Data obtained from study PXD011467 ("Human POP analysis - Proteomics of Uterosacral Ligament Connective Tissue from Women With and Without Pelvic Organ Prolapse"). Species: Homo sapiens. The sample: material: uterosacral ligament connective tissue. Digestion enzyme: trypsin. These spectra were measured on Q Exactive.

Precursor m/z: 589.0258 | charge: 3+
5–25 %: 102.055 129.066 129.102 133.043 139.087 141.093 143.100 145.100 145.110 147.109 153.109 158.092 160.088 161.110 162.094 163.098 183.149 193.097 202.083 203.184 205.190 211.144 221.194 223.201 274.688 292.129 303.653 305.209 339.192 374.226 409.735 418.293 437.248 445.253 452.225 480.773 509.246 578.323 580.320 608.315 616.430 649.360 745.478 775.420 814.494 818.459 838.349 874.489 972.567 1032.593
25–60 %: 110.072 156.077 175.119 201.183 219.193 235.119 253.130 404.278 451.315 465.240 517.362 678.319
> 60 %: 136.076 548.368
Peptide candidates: {"(+304.21)-VIVESASNIPK(+304.21)": 0.99}
Mods: an iTRAQ 8-plex tag on the N-terminus and an iTRAQ 8-plex tag on K11 | Matched intensity: 26% | Bond coverage: 6 of 10 | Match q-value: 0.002 | Protein's organism: Homo sapiens | Residues the ladder does not order: S5-I9
Assignments: 102.055 is Imm-E, 274.688 is y2^2, 305.209 is tag ion, 404.278 is b1, 451.315 is y1, 517.362 is b2, 548.368 is y2, 616.430 is b3, 745.478 is b4, 814.494 is b5-18, 972.567 is b7-18
Another precursor seems to contribute: (+304.21)-C(+57.02)LAFEC(+57.02)PENYR [z=3] - 175.119 is y1, 452.225 is y3, 578.323 is b2, 649.360 is b3, 678.319 is y5, 838.349 is y6